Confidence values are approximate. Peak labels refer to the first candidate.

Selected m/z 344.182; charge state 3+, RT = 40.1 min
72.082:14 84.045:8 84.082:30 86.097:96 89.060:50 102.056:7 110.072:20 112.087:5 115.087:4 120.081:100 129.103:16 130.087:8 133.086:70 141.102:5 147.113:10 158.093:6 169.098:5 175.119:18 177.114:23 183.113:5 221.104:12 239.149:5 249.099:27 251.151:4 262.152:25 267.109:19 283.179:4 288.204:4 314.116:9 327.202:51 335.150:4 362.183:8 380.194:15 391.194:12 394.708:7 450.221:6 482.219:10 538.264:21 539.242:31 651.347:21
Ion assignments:
| m/z | ion |
|---|---|
| 120.08 | imm F |
| 86.10 | imm L/I |
| 249.10 | int. EH-H2O |
| 262.15 | y2 |
| 651.35 | y5 |
| 538.26 | y4 |
| 110.07 | imm H |
| 267.11 | int. EH |
| 175.12 | y1 |
| 380.19 | b3 |
| 391.19 | y3 |
| 362.18 | b3-H2O |
| 84.05 | imm E-H2O |
| 394.71 | y6²⁺ |
| 102.06 | imm E |
| 158.09 | y1-NH3 |
| 450.22 | y7-H2O²⁺ |
| 112.09 | imm R-NH3 |
| 251.15 | int. HL |
Top hit: LEHLFESR (prob. 99%)
Modified residues: none
Formula: C46H71N13O14
Intensity explained: 53%
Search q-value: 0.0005
Species: Homo sapiens
Precursor neutral mass: 1029.524 Da
Order taken from the database: L1-E2

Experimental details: Organism(s): Homo sapiens. Digestion enzyme: trypsin. Acquired with HCD fragmentation.